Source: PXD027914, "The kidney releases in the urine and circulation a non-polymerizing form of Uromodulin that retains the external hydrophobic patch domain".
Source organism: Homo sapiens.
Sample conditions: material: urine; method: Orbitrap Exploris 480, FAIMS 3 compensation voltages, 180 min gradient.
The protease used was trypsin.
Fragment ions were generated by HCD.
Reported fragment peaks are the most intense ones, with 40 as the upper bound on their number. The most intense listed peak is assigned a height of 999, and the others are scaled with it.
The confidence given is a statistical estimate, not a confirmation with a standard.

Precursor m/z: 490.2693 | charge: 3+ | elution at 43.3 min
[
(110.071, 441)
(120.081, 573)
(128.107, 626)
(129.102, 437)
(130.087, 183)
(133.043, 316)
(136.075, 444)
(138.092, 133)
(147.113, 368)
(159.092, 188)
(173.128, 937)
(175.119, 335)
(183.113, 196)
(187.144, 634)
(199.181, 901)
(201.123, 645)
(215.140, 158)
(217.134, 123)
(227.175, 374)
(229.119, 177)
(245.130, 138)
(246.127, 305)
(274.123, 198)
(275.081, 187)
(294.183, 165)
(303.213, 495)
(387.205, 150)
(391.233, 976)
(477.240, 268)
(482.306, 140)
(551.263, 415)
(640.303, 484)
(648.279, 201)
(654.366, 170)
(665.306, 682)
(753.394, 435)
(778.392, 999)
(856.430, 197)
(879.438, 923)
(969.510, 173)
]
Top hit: LLC[Carbamidomethyl]LLSDHVDKR - 0.95
Modifications: carbamidomethylation on C3; Theoretical neutral mass: 1467.7868 Da; Precursor error: -0.5 ppm; Bond coverage: 7 of 11; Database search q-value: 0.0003; Precursor neutral mass: 1467.786 Da; Specificity: one end was not made by the enzyme; Residues the ladder does not order: S6-D7, H8-D10
Peak annotations: 110.07 = immonium H | 133.04 = immonium C(cam) | 175.12 = y1 | 199.18 = a2 | 227.18 = b2 | 303.21 = y2 | 387.21 = b3 | 654.37 = y5 | 856.43 = y7 | 969.51 = y8